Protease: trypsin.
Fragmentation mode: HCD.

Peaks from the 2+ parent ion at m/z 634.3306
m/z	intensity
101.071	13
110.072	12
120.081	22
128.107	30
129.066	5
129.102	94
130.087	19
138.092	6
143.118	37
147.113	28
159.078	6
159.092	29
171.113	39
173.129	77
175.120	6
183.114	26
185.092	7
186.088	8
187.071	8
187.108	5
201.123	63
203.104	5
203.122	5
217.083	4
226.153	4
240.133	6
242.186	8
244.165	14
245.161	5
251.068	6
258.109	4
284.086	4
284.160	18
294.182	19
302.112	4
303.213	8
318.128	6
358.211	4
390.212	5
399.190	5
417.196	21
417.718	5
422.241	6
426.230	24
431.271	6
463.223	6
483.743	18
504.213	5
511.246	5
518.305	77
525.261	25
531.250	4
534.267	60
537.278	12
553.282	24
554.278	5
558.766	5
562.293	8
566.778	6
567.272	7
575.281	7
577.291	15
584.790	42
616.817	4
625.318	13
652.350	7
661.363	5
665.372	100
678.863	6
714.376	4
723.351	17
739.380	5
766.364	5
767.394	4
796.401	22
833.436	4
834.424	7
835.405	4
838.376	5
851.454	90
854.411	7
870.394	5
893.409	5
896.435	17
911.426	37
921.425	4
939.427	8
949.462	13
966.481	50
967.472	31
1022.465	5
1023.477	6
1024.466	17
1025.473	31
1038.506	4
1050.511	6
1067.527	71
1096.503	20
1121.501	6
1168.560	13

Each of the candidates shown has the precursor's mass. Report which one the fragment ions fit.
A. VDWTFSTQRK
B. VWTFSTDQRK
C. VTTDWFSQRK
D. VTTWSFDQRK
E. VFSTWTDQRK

Answer: C
b and y ion matches: 5 for A, 6 for B, 14 for C, 11 for D and 6 for E.

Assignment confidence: high, 90%
Assignments:
101.071 immonium Q
120.081 immonium F
129.102 y1-H2O
130.087 y1-NH3
147.113 y1
159.092 immonium W
173.129 a2
183.114 b2-H2O
185.092 internal TT-H2O
201.123 b2
203.104 internal TT
217.083 internal TD
284.160 b3-H2O
302.112 internal DW
303.213 y2
318.128 internal TTD
399.190 b4-H2O
417.196 b4
417.718 y6-NH3^2
426.230 y6^2
431.271 y3
483.743 y7^2
504.213 internal TTDW
518.305 y4
525.261 y8-H2O^2
534.267 y8^2
584.790 y9^2
625.318 precursor-H2O^2
665.372 y5
833.436 y6-H2O
834.424 y6-NH3
851.454 y6
949.462 y7-NH3
966.481 y7
1050.511 y8-NH3
1067.527 y8